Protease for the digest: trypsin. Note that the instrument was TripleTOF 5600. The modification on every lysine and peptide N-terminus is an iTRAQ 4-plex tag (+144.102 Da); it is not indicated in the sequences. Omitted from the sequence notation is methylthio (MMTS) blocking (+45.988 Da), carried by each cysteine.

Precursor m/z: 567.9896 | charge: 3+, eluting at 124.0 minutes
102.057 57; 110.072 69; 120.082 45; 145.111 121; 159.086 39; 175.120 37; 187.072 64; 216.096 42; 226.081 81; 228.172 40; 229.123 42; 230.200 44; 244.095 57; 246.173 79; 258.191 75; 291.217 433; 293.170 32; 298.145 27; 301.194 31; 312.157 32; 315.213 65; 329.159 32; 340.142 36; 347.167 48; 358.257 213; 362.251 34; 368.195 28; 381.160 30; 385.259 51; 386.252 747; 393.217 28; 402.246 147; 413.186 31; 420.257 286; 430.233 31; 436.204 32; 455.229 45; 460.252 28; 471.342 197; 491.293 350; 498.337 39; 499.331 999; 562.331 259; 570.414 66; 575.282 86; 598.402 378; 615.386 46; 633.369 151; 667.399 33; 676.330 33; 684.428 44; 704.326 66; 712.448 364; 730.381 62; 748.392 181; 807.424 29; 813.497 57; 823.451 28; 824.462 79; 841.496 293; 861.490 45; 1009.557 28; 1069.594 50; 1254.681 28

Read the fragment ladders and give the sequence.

The precursor ion at m/z 567.9896 carries charge 3+, so its neutral mass is 1700.947 Da.

y ladder as read from the C-terminus, with water plus a proton (19.018) as the base:
y1 291.217: +272.199 = K(+144.10)
y2 420.257: +129.040 = E
y3 491.293: +71.036 = A
y4 562.331: +71.038 = A
y5 633.369: +71.038 = A
y6 748.392: +115.023 = D
y7 861.490: +113.098 = L/I
Gap between the last y ion and the whole peptide (MH+): 840.46 = an unread stretch

b series, N-terminal residue first, counted from a proton (1.007):
b1 258.191: +257.184 = L/I with the terminal +144.10
b2 315.213: +57.022 = G
b3 386.252: +71.039 = A
b4 499.331: +113.079 = L/I
b5 598.402: +99.071 = V
b6 712.448: +114.046 = N
b7 841.496: +129.048 = E
b9 1069.594: +228.098 = tentatively D + L/I, or E + V, or M + P, or N + N, order unknown

The matching sequence is IGALVNELDAAAEK, which has a calculated mass of 1700.955 Da. The masses do not tell L from I, so that choice is not read from the ladders.

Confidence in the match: almost certain
Interpreted peaks: 499.331: b4, 386.252: b3, 291.217: y1, 598.402: b5, 712.448: b6, 491.293: y3, 841.496: b7, 420.257: y2, 562.331: y4, 358.257: a3, 471.342: a4, 748.392: y6, 633.369: y5, 402.246: y2-H2O, 824.462: b7-NH3, 258.191: b1, 315.213: b2, 187.072: internal DA, 730.381: y6-H2O, 813.497: a7, 1069.594: b9, 861.490: y7, 230.200: a1